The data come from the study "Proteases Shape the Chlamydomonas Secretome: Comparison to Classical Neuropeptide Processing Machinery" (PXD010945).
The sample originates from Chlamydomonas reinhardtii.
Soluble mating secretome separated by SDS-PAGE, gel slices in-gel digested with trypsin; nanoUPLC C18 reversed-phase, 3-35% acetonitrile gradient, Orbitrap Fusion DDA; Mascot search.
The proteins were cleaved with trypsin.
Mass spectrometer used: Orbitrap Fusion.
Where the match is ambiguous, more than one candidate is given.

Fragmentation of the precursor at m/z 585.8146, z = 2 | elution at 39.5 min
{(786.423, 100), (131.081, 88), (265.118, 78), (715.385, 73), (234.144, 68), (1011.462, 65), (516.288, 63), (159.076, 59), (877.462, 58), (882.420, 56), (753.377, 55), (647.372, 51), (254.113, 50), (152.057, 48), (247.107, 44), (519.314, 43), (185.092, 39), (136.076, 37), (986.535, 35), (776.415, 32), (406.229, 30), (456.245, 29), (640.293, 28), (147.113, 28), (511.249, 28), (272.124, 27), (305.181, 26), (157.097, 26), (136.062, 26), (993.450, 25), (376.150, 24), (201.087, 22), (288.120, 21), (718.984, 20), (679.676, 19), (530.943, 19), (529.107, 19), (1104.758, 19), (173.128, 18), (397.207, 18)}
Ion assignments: 157.097 a2, 185.092 b2, 254.113 b3-H2O, 272.124 b3, 456.245 b5, 516.288 y5, 715.385 y7, 786.423 y8, 986.535 y10
Sequence: SPSLAQAGGVQR, 90%
PTMs: none | Chemical formula: C48H83N17O17 | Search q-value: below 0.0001 | Source protein: Uncharacterized protein (CHLRE_16g678808v5, A0A2K3CU23) | Location: 485-496 | Taxon: Chlamydomonas reinhardtii | Measured neutral mass: 1169.615 Da | Order not shown by the fragments: S1-P2, Q6-A7, G8-R12